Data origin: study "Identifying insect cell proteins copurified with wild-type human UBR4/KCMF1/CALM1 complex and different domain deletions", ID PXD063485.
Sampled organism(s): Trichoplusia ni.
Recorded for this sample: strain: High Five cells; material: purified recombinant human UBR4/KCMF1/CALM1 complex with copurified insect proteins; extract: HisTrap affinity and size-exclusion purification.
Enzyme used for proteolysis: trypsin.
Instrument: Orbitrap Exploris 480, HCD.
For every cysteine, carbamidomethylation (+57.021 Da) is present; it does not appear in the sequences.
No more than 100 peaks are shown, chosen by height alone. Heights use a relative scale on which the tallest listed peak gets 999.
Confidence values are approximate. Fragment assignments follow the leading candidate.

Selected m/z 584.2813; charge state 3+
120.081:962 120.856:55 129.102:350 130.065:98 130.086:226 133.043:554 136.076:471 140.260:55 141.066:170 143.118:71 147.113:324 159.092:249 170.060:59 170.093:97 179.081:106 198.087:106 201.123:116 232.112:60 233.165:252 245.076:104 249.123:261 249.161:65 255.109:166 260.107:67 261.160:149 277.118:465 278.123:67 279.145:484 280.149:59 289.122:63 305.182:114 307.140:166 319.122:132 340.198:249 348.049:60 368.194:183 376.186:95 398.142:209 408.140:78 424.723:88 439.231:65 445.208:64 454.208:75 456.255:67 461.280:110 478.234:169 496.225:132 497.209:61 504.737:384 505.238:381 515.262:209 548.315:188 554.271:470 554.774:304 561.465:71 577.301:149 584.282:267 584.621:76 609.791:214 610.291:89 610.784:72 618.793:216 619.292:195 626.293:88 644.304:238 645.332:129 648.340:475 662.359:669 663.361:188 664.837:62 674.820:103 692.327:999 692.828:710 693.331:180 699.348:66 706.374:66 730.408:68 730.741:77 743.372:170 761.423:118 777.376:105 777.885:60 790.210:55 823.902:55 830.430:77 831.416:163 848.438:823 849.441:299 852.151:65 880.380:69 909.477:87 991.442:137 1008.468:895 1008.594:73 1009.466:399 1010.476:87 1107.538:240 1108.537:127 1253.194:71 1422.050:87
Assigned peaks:
147.113,y1 +K
305.182,y3 +GT
461.280,y4 +R
548.315,y5 +S
662.359,y6 +N
848.438,y7 +W
424.723,y7^2
1008.468,y8 +C
504.737,y8^2
1107.538,y9 +V
554.271,y9^2
618.793,y10^2 +E
692.327,y11^2 +F
777.376,y13^2 +GI
141.066,b2 +GT[Dehydrated]
198.087,b3 +G
255.109,b4 +G
368.194,b5 +I
515.262,b6 +F
644.304,b7 +E
743.372,b8 +V
129.102,y1-H2O
130.086,y1-NH3
645.332,y6-NH3
830.430,y7-H2O
831.416,y7-NH3
991.442,y8-NH3
496.225,y8-NH3^2
609.791,y10-H2O^2
626.293,b7-H2O
170.093,a3
340.198,a5
584.282,prec^3
232.112,VC-CO internal
233.165,IF-CO internal
249.123,FE-CO internal
260.107,VC internal
261.160,IF internal
277.118,FE internal
376.186,FEV internal
120.081,immonium F
133.043,immonium C(cam)
159.092,immonium W
278.123,FE internal M+1
505.238,y8^2 M+1
554.774,y9^2 M+1
584.621,prec^3 M+1
610.291,y10-H2O^2 M+1
619.292,y10^2 M+1
663.361,y6 M+1
692.828,y11^2 M+1
693.331,y11^2 M+2
777.885,y13^2 M+1
849.441,y7 M+1
1009.466,y8 M+1
1010.476,y8 M+2
1108.537,y9 M+1
Top candidate: GT[Dehydrated]GGIFEVCWNSRGTK (very likely)
Mods: dehydration on T2; Theoretical neutral mass: 1749.8257 Da; Explained intensity: 76%; Cleavages seen: 13 of 15; Source protein: F-box-like/WD repeat-containing protein TBL1XR1 (LOC113492719, A0A7E5VCX7); Protein positions: 473-488; Taxon: Trichoplusia ni; Measured neutral mass: 1749.822 Da